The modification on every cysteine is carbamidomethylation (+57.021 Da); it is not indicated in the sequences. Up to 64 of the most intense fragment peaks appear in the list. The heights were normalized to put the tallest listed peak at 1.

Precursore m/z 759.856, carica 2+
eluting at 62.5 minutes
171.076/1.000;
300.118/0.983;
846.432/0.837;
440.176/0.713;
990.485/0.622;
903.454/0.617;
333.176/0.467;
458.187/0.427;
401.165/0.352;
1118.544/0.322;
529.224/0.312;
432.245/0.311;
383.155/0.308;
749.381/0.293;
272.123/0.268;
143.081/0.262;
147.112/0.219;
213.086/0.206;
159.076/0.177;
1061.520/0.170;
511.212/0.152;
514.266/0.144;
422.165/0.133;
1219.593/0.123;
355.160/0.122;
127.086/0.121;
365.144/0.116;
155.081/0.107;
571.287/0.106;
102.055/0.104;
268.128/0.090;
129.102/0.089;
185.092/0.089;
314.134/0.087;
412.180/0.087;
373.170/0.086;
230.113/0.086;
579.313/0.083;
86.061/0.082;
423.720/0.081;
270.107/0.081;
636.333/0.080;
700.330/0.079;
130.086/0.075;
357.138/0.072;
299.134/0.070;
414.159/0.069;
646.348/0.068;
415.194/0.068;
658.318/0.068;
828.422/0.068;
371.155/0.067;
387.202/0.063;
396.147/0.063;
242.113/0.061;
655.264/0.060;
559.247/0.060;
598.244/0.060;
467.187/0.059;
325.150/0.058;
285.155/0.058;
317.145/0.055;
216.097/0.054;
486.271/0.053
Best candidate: unidentified
Precursor neutral mass: 1517.697 Da

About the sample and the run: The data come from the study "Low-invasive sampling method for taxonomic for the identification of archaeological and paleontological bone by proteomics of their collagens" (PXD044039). Sample details: material: bone. Digestion enzyme: trypsin. Instrument = Q Exactive Plus.